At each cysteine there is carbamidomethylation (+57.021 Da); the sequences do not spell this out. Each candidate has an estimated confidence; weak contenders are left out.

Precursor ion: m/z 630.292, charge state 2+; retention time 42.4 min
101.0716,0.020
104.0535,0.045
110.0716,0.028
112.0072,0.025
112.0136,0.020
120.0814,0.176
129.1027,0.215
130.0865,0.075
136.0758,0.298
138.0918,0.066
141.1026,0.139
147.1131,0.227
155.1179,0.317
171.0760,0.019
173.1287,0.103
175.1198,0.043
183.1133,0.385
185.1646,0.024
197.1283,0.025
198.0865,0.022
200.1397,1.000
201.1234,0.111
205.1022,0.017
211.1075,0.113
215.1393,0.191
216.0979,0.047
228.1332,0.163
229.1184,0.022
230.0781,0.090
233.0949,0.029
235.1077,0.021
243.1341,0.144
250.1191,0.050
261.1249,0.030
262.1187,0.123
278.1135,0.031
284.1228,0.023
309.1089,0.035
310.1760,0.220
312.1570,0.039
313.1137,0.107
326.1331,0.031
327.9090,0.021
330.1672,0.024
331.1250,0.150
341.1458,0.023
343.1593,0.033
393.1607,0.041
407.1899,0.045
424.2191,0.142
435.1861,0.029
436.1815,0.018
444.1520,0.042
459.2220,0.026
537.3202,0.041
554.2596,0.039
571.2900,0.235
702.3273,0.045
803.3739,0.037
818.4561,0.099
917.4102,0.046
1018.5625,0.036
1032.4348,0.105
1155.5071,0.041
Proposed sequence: NLDNTMFNYK
Conf.: 99%
Not ruled out: none in contention
Molecular formula: C55H82N14O18S; Calculated monoisotopic mass: 1258.5652 Da; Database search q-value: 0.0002; From protein: Rhodanese domain-containing protein (TPE_1769, S6A0L5); Residues: 389-398; Precursor neutral mass: 1258.569 Da
Matched peaks:
101.0716,0.020 = unassigned
104.0535,0.045 = imm. M
110.0716,0.028 = unassigned
112.0072,0.025 = unassigned
112.0136,0.020 = unassigned
120.0814,0.176 = imm. F
129.1027,0.215 = y1-H2O
130.0865,0.075 = y1-NH3
136.0758,0.298 = imm. Y
138.0918,0.066 = unassigned
141.1026,0.139 = unassigned
147.1131,0.227 = y1
155.1179,0.317 = unassigned
171.0760,0.019 = unassigned
173.1287,0.103 = unassigned
175.1198,0.043 = unassigned
183.1133,0.385 = unassigned
185.1646,0.024 = unassigned
197.1283,0.025 = unassigned
198.0865,0.022 = internal NT-H2O
200.1397,1.000 = a2
201.1234,0.111 = internal LD-CO
205.1022,0.017 = internal TM-CO
211.1075,0.113 = b2-NH3
215.1393,0.191 = unassigned
216.0979,0.047 = internal NT
228.1332,0.163 = b2
229.1184,0.022 = internal LD
230.0781,0.090 = internal DN
233.0949,0.029 = internal TM
235.1077,0.021 = unassigned
243.1341,0.144 = unassigned
250.1191,0.050 = internal NY-CO
261.1249,0.030 = unassigned
262.1187,0.123 = internal FN
278.1135,0.031 = internal NY
284.1228,0.023 = unassigned
309.1089,0.035 = unassigned
310.1760,0.220 = y2
312.1570,0.039 = unassigned
313.1137,0.107 = internal DNT-H2O
326.1331,0.031 = b3-NH3
327.9090,0.021 = unassigned
330.1672,0.024 = unassigned
331.1250,0.150 = internal DNT
341.1458,0.023 = unassigned
343.1593,0.033 = b3
393.1607,0.041 = internal MFN
407.1899,0.045 = y3-NH3
424.2191,0.142 = y3
435.1861,0.029 = unassigned
436.1815,0.018 = unassigned
444.1520,0.042 = unassigned
459.2220,0.026 = y7(2+)
537.3202,0.041 = unassigned
554.2596,0.039 = y4-NH3
571.2900,0.235 = y4
702.3273,0.045 = y5
803.3739,0.037 = y6
818.4561,0.099 = unassigned
917.4102,0.046 = y7
1018.5625,0.036 = unassigned
1032.4348,0.105 = y8
1155.5071,0.041 = unassigned

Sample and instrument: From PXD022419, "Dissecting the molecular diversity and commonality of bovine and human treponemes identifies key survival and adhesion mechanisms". Sample details: organism: Treponema pedis; material: cell pellet. Cleaved with trypsin. MS/MS acquired on Q Exactive.